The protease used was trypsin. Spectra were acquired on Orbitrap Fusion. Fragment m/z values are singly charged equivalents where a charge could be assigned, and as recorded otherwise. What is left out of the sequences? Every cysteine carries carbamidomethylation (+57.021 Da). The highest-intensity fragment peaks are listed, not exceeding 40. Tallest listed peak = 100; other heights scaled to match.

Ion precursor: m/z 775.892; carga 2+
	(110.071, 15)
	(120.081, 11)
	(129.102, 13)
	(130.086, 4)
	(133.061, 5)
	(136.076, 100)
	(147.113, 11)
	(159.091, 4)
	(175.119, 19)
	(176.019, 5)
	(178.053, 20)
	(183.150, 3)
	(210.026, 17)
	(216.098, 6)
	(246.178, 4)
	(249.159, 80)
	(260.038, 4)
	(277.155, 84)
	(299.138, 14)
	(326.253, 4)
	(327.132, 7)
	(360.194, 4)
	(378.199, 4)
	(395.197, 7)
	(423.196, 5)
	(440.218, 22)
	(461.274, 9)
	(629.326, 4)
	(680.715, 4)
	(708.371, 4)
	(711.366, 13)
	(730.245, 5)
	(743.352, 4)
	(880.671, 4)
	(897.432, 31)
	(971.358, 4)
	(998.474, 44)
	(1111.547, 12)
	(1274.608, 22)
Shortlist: {"IYYLTGESYSQVK": 0.99}
Modified residues: none
Calculated monoisotopic mass: 1549.7664 Da
Bonds covered: 8 of 12
Order not shown by the fragments: I1-Y2, E7-Y9, S10-Q11
Explained peaks:
- y1, 147.113
- y2, 246.178
- y4, 461.274
- y8, 897.432
- y9, 998.474
- y10, 1111.547
- y11, 1274.608
- b2, 277.155
- b3, 440.218
- b6, 711.366
- y1-H2O, 129.102
- y1-NH3, 130.086
- a2, 249.159
- int SQ, 216.098
- int YY-CO, 299.138
- int YY, 327.132
- int YLT-H2O, 360.194
- int YLT, 378.199
- imm Y, 136.076